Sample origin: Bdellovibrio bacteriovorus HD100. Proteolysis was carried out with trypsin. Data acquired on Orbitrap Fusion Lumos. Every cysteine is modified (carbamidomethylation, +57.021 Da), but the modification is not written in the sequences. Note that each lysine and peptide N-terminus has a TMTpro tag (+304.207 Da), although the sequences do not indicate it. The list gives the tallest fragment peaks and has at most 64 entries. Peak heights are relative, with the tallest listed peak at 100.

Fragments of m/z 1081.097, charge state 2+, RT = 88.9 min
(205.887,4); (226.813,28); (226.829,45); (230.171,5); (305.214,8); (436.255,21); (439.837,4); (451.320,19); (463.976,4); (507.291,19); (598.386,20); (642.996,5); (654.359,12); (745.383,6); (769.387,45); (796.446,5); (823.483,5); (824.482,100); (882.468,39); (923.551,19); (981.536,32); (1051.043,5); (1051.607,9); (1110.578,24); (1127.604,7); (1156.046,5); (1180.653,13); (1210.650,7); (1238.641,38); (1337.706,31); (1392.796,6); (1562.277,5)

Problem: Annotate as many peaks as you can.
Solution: [(451.320, "y1+"), (598.386, "y2+"), (824.482, "y4+"), (923.551, "y5+"), (1051.607, "y6+"), (1180.653, "y7+"), (1392.796, "y9+"), (436.255, "b1+"), (507.291, "b2+"), (654.359, "b3+"), (769.387, "b4+"), (882.468, "b5+"), (981.536, "b6+"), (1110.578, "b7+"), (1238.641, "b8+"), (1337.706, "b9+"), (1210.650, "a8+"), (305.214, "tag ion")]

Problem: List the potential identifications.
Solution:
* MAFDLVEQVPEFK (secure, 99%)

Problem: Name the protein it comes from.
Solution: AMP-ligase (Bd3151, Q6MIK4), residues 372 to 384.

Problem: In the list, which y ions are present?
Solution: y1, y2, y4, y5, y6, y7 and y9.

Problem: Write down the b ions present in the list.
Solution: b1, b2, b3, b4, b5, b6, b7, b8 and b9.

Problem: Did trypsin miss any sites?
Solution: No missed sites.